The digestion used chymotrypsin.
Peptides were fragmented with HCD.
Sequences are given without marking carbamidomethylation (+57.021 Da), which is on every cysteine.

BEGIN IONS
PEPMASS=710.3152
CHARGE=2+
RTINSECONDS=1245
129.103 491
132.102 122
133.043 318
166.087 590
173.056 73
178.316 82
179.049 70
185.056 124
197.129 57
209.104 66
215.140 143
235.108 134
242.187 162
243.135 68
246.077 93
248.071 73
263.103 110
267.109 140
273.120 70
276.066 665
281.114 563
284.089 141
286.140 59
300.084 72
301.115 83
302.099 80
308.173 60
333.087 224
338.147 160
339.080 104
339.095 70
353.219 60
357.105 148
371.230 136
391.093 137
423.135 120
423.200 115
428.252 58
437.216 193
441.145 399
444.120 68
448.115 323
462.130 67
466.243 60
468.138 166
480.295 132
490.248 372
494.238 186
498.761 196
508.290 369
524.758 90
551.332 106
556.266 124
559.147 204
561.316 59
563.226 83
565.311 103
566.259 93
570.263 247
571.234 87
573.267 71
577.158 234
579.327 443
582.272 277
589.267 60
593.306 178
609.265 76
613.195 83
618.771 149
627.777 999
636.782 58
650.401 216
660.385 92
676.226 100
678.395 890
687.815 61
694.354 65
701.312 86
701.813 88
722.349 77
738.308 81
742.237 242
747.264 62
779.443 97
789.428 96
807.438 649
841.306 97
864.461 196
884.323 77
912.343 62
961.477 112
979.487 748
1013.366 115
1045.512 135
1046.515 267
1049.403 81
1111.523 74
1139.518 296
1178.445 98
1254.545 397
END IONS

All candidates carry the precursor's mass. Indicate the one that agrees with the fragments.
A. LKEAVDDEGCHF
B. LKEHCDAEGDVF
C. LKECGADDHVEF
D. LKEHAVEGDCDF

D fits best.

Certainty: high
Identified fragments:
627.777: b11^2
678.395: b6
979.487: b9
276.066: internal DC
807.438: b7
166.087: y1
281.114: y2
579.327: b5
441.145: y3
1254.545: b11
490.248: b9^2
508.290: b4
448.115: internal GDCD
133.043: imm C(cam)
1139.518: b10
570.263: b10^2
742.237: y6
333.087: internal GDC
650.401: a6
864.461: b8
437.216: internal EHAV
242.187: b2
338.147: internal EHA
618.771: b11-H2O^2
284.089: internal EGD-H2O
267.109: internal EH
391.093: internal DCD
371.230: b3
480.295: a4
423.135: y3-H2O
961.477: b9-H2O
263.103: y2-H2O
551.332: a5
1178.445: y10
779.443: a7
841.306: y7
789.428: b7-H2O
660.385: b6-H2O
701.813: p-H2O^2 iso1
701.312: p-H2O^2
613.195: y5
1049.403: y9
302.099: internal EGD
1111.523: a10
248.071: internal DC-CO
173.056: internal GD
462.130: internal EGDC
209.104: internal HA
912.343: y8
308.173: internal HAV
353.219: b3-H2O
466.243: internal KEHA
286.140: internal VEG
561.316: b5-H2O